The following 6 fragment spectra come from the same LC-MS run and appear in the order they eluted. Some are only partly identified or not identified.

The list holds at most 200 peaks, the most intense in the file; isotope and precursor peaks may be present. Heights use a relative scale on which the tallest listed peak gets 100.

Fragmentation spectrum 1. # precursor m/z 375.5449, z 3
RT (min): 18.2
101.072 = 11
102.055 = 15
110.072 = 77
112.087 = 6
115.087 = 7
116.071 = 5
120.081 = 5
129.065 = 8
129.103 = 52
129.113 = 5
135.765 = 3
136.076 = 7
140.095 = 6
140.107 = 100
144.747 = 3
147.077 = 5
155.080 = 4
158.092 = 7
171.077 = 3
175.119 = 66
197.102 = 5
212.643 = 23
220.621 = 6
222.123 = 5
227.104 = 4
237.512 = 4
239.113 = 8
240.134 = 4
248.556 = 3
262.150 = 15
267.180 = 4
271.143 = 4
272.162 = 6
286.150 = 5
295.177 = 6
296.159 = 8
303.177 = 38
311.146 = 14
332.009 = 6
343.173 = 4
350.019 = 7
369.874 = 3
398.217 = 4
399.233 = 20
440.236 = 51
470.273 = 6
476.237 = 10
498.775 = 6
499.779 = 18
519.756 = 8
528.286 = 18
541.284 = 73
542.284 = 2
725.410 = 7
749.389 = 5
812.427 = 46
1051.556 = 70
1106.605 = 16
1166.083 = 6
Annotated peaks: {"101.072": "a1", "110.072": "imm(H)", "112.087": "imm(R-NH3)", "129.113": "imm(R)", "158.092": "y1-NH3", "175.119": "y1", "220.621": "y3++", "239.113": "int TH", "271.143": "y4++", "272.162": "int K[+56.0262]S", "286.150": "y2-NH3", "295.177": "b2-H2O", "296.159": "b2-NH3", "303.177": "y2", "369.874": "parent-NH3+++", "398.217": "y6-NH3++", "440.236": "y3", "498.775": "y7++", "541.284": "y4", "542.284": "y4 isotope", "725.410": "y5", "812.427": "y6"}
Interpretation: QK[+56.0262]SK[+56.0262]THQR (prob. 0.90)
Formula: C47H81N17O15
Protein's organism: Saccharomyces cerevisiae
Order not fixed by the main ion series: none

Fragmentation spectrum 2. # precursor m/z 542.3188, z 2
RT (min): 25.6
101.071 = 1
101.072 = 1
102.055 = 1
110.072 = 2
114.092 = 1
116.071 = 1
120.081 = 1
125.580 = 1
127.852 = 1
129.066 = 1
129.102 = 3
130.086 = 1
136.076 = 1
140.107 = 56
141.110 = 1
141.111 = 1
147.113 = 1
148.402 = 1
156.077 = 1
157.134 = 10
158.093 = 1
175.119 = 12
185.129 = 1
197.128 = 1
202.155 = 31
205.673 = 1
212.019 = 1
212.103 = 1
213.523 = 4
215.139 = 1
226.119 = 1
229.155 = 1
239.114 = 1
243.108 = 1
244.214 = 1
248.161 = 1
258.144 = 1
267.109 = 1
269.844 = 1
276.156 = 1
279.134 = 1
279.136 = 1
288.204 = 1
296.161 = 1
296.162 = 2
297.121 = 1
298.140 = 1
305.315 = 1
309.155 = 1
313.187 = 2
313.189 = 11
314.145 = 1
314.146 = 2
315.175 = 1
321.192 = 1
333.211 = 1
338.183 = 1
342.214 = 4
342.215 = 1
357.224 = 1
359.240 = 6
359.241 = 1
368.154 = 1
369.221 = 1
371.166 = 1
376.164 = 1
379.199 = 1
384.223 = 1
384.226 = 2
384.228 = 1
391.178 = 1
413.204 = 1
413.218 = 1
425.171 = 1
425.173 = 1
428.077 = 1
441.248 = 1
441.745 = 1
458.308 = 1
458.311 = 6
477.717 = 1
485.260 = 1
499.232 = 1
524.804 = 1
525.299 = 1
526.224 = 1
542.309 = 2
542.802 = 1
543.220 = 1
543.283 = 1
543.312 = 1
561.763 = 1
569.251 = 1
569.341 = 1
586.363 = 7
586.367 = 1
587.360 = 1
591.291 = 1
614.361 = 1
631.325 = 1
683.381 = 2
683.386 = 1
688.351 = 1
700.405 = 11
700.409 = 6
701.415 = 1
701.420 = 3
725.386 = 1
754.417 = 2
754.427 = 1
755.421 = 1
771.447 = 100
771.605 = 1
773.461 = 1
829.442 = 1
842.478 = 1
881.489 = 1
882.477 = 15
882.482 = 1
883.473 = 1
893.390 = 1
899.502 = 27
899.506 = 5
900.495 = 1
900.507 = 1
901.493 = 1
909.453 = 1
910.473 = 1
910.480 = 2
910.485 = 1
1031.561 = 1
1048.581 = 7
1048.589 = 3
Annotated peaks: {"101.071": "imm(Q)", "157.134": "a1", "158.093": "y1-NH3", "175.119": "y1", "243.108": "int NQ", "296.162": "b2-NH3", "313.187": "b2", "314.146": "int QAN", "342.214": "y2-NH3", "359.240": "y2", "384.226": "b3", "413.218": "int ANQV", "441.745": "y7-NH3++", "458.311": "y3", "569.341": "y4-NH3", "586.367": "y4", "683.381": "y5-NH3", "700.409": "y5", "701.415": "y5 isotope", "754.417": "y6-NH3", "755.421": "y6-NH3 isotope", "771.447": "y6", "882.482": "y7-NH3", "899.506": "y7", "900.507": "y7 isotope"}
Interpretation: K[+56.0262]QANQVK[+56.0262]R (prob. 0.55); [+56.0262]-KQANQVK[+56.0262]R (prob. 0.35)
Localization is not certain.

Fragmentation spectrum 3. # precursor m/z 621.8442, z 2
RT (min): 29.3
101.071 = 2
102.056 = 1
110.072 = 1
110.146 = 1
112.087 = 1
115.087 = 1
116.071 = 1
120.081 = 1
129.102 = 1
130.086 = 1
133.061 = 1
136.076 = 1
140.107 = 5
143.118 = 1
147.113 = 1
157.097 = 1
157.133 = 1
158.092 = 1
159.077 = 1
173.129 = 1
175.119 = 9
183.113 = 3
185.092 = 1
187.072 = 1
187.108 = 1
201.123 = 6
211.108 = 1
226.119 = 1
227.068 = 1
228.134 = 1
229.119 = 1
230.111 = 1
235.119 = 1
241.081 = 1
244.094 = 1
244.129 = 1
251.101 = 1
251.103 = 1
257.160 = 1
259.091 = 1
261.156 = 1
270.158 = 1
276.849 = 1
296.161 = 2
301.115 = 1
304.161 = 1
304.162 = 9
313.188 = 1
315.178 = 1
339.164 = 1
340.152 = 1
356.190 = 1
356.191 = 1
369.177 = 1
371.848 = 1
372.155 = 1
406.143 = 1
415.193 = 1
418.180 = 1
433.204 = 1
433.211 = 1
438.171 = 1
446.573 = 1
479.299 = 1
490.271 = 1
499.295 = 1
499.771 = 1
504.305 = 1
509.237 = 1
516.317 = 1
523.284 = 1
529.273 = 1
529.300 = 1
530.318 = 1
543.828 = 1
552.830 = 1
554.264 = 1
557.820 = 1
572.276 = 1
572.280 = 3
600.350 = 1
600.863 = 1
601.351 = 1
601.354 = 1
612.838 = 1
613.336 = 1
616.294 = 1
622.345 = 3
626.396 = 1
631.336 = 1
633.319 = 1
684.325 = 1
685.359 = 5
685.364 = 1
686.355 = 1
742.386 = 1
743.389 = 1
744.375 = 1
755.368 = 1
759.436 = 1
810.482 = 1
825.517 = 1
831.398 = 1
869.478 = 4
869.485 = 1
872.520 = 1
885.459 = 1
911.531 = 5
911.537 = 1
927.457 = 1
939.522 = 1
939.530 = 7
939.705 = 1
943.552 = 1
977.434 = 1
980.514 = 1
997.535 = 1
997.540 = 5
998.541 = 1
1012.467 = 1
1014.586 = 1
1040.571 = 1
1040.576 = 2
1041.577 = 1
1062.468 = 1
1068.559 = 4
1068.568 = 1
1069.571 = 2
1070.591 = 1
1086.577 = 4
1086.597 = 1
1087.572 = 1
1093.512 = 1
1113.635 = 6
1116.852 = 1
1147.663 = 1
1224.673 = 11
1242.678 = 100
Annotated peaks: {"101.071": "imm(Q)", "102.056": "a1", "112.087": "imm(R-NH3)", "158.092": "y1-NH3", "175.119": "y1", "201.123": "a2", "211.108": "b2-H2O", "229.119": "b2", "304.162": "y2", "339.164": "b3-H2O", "340.152": "b3-NH3", "415.193": "y3-H2O", "433.204": "y3", "523.284": "b4-H2O", "572.280": "y4-NH3", "612.838": "parent-H2O++", "613.336": "parent-NH3++", "685.359": "y5-NH3", "810.482": "b6", "869.478": "y6-NH3", "911.531": "a7", "939.530": "b7", "997.540": "y7-NH3", "998.541": "y7-NH3 isotope", "1040.571": "a8", "1041.577": "a8 isotope", "1068.559": "b8", "1069.571": "b8 isotope", "1113.635": "y8", "1242.678": "parent"}
Interpretation: EVQK[+56.0262]LREER (prob. 0.90)
Formula: C52H91N17O18
Protein's organism: Saccharomyces cerevisiae
Order not fixed by the main ion series: Q3-R6

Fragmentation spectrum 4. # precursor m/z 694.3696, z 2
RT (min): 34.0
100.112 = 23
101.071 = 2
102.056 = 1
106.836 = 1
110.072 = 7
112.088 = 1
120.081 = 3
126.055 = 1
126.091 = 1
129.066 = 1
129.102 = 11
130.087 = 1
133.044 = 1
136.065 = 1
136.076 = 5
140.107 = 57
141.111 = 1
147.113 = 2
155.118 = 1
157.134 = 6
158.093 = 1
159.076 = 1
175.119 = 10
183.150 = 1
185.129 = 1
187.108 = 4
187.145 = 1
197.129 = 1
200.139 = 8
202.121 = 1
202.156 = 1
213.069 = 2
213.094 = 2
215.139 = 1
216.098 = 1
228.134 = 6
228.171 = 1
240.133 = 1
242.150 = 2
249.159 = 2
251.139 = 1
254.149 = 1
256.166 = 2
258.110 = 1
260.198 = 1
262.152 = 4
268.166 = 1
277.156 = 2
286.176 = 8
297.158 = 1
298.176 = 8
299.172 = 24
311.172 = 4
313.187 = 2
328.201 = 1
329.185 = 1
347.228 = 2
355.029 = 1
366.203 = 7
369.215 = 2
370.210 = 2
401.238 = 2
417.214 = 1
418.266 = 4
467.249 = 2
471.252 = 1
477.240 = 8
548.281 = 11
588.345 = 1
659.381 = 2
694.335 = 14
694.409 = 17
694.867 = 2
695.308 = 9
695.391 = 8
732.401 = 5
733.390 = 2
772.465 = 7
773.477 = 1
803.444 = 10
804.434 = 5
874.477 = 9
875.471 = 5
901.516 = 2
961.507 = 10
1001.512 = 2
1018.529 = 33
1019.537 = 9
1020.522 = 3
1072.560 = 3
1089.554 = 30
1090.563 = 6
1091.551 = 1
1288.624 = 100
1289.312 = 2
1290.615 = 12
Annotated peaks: {"101.071": "imm(Q)", "112.088": "imm(R-NH3)", "158.093": "y1-NH3", "175.119": "y1", "216.098": "int AGS", "262.152": "y2", "299.172": "b3", "313.187": "int GK[+56.0262]A", "370.210": "b4", "477.240": "y4", "548.281": "y5", "732.401": "y6", "803.444": "y7", "874.477": "y8", "961.507": "y9", "1001.512": "y10-NH3", "1018.529": "y10", "1019.537": "y10 isotope"}
Interpretation: GGK[+56.0262]AGSAAK[+56.0262]ASQSR (prob. 0.90)
Formula: C56H98N20O21
Order not fixed by the main ion series: G1-K3, S11-Q12

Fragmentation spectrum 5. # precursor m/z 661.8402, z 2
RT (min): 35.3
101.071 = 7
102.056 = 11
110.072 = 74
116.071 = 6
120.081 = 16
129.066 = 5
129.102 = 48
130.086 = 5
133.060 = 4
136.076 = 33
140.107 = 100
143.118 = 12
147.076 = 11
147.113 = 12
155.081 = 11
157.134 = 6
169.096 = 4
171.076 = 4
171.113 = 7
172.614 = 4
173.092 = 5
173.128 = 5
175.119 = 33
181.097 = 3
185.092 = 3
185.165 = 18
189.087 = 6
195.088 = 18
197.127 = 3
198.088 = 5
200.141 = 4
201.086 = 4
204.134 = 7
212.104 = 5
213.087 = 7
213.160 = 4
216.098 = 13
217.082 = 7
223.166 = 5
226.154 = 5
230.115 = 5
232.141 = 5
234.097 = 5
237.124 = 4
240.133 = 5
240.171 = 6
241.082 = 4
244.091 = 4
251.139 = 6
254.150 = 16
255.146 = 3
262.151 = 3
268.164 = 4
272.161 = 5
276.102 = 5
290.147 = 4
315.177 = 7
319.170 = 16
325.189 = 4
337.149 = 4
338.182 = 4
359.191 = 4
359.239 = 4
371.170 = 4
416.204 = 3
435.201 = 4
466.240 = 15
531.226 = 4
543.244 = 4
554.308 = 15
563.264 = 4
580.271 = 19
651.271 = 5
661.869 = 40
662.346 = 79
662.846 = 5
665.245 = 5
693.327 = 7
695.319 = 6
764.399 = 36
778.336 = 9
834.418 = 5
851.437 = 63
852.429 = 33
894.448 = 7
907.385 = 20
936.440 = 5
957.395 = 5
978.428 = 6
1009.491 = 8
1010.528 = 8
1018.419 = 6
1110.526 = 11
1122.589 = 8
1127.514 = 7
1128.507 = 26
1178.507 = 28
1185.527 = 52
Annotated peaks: {"102.056": "a1", "120.081": "imm(F)", "173.092": "a2", "175.119": "y1", "201.086": "b2", "232.141": "y2", "319.170": "y3", "359.191": "int SK[+56.0262]S", "466.240": "y4", "563.264": "y5-NH3", "580.271": "y5", "764.399": "y6", "834.418": "y7-NH3", "851.437": "y7", "1122.589": "y9"}
Interpretation: EASK[+56.0262]SK[+56.0262]NFSGR (prob. 0.90)
Formula: C56H91N17O20
Protein's organism: Saccharomyces cerevisiae
Order not fixed by the main ion series: E1-A2, S3-K4

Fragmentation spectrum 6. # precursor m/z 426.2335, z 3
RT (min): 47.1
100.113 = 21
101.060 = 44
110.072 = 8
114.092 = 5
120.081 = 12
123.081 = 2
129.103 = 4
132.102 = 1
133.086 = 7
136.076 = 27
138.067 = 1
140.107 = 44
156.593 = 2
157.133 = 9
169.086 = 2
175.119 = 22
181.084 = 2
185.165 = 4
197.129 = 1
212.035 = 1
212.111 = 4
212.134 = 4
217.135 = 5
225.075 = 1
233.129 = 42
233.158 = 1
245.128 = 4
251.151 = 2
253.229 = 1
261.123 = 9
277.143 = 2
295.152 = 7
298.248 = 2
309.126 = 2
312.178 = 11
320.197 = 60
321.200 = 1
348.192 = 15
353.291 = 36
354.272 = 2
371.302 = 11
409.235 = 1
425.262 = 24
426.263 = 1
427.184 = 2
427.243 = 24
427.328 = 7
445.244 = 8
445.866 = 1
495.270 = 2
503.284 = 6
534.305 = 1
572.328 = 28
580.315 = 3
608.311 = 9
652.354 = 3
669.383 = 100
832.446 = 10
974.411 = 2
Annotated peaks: {"110.072": "imm(H)", "120.081": "imm(F)", "136.076": "imm(Y)", "156.593": "y2++", "157.133": "a1", "175.119": "y1", "217.135": "int PF-CO", "233.129": "int YP-CO", "245.128": "int PF", "251.151": "int IH", "261.123": "int YP", "295.152": "y2-NH3", "312.178": "y2", "320.197": "a2", "321.200": "a2 isotope", "348.192": "b2", "445.244": "b3", "495.270": "int PFIH", "572.328": "y4", "580.315": "a4", "608.311": "b4", "652.354": "y5-NH3", "669.383": "y5", "832.446": "y6"}
Interpretation: K[+56.0262]YPYPFIHR (prob. 0.90)
Formula: C64H89N15O13
Order not fixed by the main ion series: K1-Y2, F6-I7

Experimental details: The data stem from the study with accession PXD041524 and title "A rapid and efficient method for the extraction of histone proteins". Material from Saccharomyces cerevisiae was analysed. Digested with trypsin. Source instrument: Q Exactive HF.